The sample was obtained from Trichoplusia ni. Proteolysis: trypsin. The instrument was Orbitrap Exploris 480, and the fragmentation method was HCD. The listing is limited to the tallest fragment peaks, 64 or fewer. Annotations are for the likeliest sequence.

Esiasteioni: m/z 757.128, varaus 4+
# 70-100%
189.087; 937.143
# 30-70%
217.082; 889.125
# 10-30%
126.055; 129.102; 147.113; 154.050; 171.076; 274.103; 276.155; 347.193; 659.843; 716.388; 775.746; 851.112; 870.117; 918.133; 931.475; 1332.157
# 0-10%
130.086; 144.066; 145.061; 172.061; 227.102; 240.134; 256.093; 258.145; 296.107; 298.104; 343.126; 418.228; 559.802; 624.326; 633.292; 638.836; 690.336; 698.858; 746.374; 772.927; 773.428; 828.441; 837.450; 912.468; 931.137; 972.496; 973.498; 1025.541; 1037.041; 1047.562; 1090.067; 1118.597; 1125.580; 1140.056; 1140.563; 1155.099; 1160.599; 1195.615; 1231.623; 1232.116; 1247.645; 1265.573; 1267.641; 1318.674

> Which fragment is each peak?
147.113 -> y1, 276.155 -> y2, 347.193 -> y3, 418.228 -> y4, 1047.562 -> y10, 1118.597 -> y11, 559.802 -> y11^2, 1247.645 -> y12, 624.326 -> y12^2, 1318.674 -> y13, 659.843 -> y13^2, 716.388 -> y14^2, 772.927 -> y15^2, 837.450 -> y16^2, 775.746 -> y22^3, 851.112 -> y24^3, 870.117 -> y25^3, 889.125 -> y26^3, 918.133 -> y27^3, 937.143 -> y28^3, 217.082 -> b2, 274.103 -> b3, 129.102 -> y1-H2O, 130.086 -> y1-NH3, 258.145 -> y2-H2O, 828.441 -> y16-H2O^2, 1267.641 -> y24-NH3^2, 256.093 -> b3-H2O, 343.126 -> b4-H2O, 189.087 -> a2, 145.061 -> int. GS, 227.102 -> int. PE, 773.428 -> y15^2 iso1

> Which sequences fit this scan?
SEGSGGPEPRPATEELLAEAAMRSALAAEK
Conf.: 0.99